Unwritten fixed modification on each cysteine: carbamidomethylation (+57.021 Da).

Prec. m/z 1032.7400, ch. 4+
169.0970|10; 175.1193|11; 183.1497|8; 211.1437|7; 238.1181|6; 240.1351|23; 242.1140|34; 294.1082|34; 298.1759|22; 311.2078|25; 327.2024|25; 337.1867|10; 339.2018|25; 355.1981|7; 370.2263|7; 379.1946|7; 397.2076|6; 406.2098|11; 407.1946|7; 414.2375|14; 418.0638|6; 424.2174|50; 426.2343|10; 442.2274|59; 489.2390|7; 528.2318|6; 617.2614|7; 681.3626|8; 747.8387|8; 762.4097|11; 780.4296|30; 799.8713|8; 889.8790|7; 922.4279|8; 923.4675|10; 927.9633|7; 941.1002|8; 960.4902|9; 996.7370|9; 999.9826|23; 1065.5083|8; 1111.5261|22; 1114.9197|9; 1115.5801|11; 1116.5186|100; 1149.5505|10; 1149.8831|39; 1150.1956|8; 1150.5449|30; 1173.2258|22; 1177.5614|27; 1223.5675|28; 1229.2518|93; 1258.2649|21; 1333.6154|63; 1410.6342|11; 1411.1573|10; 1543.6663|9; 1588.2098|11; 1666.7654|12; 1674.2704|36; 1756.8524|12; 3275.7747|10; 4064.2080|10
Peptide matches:
* SGPLSPAAVPGNQMPPRPPSGQSDSIMHPSMNQSSIAQDR via the M+1 peak: 0.65
* SGPLSPAAVPGNQMPPRPPSGQ(deam)SDSIMHPSMNQSSIAQDR: 0.20
What each peak is for the first candidate:
169.0970|10 int(PA); 175.1193|11 y1; 183.1497|8 int(PL-28); 211.1437|7 int(PL); 238.1181|6 ?; 240.1351|23 int(PAA); 242.1140|34 b3; 294.1082|34 ?; 298.1759|22 int(PLS); 311.2078|25 ?; 327.2024|25 a4; 337.1867|10 b4-18; 339.2018|25 int(PAAV); 355.1981|7 b4; 370.2263|7 ?; 379.1946|7 ?; 397.2076|6 ?; 406.2098|11 ?; 407.1946|7 ?; 414.2375|14 a5; 418.0638|6 ?; 424.2174|50 b5-18; 426.2343|10 ?; 442.2274|59 b5; 489.2390|7 y4; 528.2318|6 ?; 617.2614|7 ?; 681.3626|8 b8; 747.8387|8 ?; 762.4097|11 b9-18; 780.4296|30 b9; 799.8713|8 ?; 889.8790|7 ?; 922.4279|8 ?; 923.4675|10 ?; 927.9633|7 ?; 941.1002|8 ?; 960.4902|9 ?; 996.7370|9 ?; 999.9826|23 ?; 1065.5083|8 ?; 1111.5261|22 ?; 1114.9197|9 ?; 1115.5801|11 ?; 1116.5186|100 y31^3; 1149.5505|10 y10; 1149.8831|39 ?; 1150.1956|8 ?; 1150.5449|30 y10 isotope; 1173.2258|22 y33^3; 1177.5614|27 ?; 1223.5675|28 ?; 1229.2518|93 y35^3; 1258.2649|21 y36^3; 1333.6154|63 y12; 1410.6342|11 y26^2; 1411.1573|10 ?; 1543.6663|9 ?; 1588.2098|11 y29-18^2; 1666.7654|12 ?; 1674.2704|36 y31^2; 1756.8524|12 ?; 3275.7747|10 ?; 4064.2080|10 ?

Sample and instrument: The sample comes from Homo sapiens. Proteolytic enzyme: trypsin. Ion dissociation was performed by HCD.